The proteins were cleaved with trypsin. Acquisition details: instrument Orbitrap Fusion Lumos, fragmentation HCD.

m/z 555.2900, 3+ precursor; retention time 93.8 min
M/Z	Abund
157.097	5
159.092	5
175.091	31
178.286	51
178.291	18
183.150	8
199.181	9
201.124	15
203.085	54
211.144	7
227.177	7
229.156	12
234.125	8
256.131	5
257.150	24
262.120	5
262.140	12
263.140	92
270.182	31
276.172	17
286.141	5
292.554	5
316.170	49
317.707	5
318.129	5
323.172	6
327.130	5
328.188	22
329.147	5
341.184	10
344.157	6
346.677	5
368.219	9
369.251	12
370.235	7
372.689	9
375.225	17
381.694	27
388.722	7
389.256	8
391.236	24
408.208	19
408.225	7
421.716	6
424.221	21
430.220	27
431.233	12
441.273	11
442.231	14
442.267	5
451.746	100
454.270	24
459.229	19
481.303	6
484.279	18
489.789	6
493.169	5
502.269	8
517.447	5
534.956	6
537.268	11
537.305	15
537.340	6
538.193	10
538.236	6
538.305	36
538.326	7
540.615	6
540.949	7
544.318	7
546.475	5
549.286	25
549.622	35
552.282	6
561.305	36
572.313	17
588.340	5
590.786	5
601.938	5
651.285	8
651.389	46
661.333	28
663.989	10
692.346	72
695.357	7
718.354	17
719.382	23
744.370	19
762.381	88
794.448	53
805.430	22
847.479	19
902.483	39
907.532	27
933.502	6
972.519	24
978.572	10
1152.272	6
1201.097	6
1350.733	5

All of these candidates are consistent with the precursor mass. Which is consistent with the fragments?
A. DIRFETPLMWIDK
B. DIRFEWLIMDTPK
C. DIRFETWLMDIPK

Choice A, DIRFETPLMWIDK.

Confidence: 0.99
Fragment annotation: 451.746 is y7 2+; 762.381 is b6; 692.346 is y5; 902.483 is y7; 561.305 is y4; 549.622 is precursor-H2O 3+ isotope; 661.333 is b5; 381.694 is b6 2+; 430.220 is b7 2+; 549.286 is precursor-H2O 3+; 972.519 is b8; 805.430 is y6; 744.370 is b6-H2O; 375.225 is y3; 201.124 is a2; 262.140 is y2; 372.689 is b6-H2O 2+; 502.269 is y8 2+; 552.282 is b9 2+; 346.677 is y5 2+; 159.092 is imm. W